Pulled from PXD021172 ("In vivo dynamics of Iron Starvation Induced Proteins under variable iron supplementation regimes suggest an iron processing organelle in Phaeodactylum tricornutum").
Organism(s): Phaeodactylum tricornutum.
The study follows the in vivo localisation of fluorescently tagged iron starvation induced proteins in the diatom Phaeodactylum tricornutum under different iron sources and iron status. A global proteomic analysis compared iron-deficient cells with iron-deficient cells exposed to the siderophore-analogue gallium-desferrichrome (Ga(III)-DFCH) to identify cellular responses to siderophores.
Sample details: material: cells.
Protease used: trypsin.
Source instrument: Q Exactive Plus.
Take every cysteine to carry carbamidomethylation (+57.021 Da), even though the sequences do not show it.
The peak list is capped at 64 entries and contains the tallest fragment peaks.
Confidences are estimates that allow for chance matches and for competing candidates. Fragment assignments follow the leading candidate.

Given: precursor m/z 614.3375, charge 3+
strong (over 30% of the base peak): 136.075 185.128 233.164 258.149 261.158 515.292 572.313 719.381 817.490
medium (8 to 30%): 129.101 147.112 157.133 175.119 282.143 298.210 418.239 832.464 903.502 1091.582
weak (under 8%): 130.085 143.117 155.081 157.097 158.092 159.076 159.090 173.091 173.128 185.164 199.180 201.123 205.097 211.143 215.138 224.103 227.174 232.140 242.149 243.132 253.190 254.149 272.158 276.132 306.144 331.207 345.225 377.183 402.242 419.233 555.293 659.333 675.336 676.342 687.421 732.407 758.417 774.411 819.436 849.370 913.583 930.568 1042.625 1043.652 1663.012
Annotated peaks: 572.313 y6, 719.381 y7, 515.292 y5, 185.128 internal-AL, 233.164 a2, 258.149 y5^2, 261.158 b2, 175.119 y1, 157.133 internal-AL-CO, 418.239 y4, 832.464 y8, 129.101 internal-VG-CO, 1091.582 y11, 903.502 y9, 254.149 internal-LTG-H2O, 215.138 internal-LT, 306.144 internal-TGF, 158.092 y1-NH3, 159.076 internal-TG, 157.097 internal-VG, 331.207 y3, 819.436 b8-H2O, 173.091 internal-TA, 732.407 b7-H2O, 205.097 internal-GF, 272.158 internal-LTG, 155.081 internal-GP, 276.132 internal-GFA, 377.183 internal-TGFA, 232.140 y2
Proposed peptide: LFLTGFASTALFGPSVGR, 99%
PTMs: none
Formula: C87H133N21O23
Bond coverage: 11 of 17
From protein: Molybdate-anion transporter (PTTT1_LOCUS47994, A0A8J9T5L7)
Location: 201-218
Residues the ladder does not order: L1-F2, L3-A7, S8-T9